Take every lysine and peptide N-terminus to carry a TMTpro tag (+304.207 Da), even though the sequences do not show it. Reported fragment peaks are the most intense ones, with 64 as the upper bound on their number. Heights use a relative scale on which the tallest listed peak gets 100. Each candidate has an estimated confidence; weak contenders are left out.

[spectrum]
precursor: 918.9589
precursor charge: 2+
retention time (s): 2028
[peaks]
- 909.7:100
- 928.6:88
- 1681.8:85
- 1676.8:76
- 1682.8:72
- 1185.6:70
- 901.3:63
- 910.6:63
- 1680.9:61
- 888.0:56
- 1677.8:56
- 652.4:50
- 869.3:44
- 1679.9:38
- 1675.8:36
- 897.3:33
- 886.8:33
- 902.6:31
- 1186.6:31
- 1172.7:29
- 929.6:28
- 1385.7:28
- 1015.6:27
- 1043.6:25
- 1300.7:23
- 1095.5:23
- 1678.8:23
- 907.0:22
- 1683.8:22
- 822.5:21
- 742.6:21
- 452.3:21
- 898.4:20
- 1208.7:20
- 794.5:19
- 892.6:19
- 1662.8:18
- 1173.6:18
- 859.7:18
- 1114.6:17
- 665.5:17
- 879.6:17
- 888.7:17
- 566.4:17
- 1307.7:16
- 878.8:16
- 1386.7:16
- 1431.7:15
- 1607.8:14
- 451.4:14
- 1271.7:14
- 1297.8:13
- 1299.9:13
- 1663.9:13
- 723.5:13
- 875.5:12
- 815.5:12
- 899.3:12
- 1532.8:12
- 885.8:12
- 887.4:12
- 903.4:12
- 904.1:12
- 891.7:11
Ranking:
* TMDYAEVSNTFVR | high
Mass error: -0.9 ppm
Backbone bonds with an ion: 7 of 12
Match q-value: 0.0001
From protein: DNA-directed RNA polymerase III subunit RPC3 (POLR3C, Q9BUI4)
Location: 138-150
Organism: Homo sapiens
Interpreted peaks: 723.5 -> y(6); 822.5 -> y(7); 1185.6 -> y(10); 1300.7 -> y(11); 1431.7 -> y(12); 652.4 -> b(3); 815.5 -> b(4); 1015.6 -> b(6); 1114.6 -> b(7); 1662.8 -> b(12); 909.7 -> prec-H2O(2+); 1186.6 -> y(10) isotope; 1663.9 -> b(12) isotope

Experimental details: The sample derives from Homo sapiens. Conditions of this sample: strain: HEK293T; material: cultured cells; extract: AHA-labelled newly synthesized proteins, streptavidin enrichment. The protease here was trypsin. The spectra come from Orbitrap Fusion Lumos, and fragmentation was by CID. Low-resolution MS/MS; allow 0.5 m/z on fragment masses.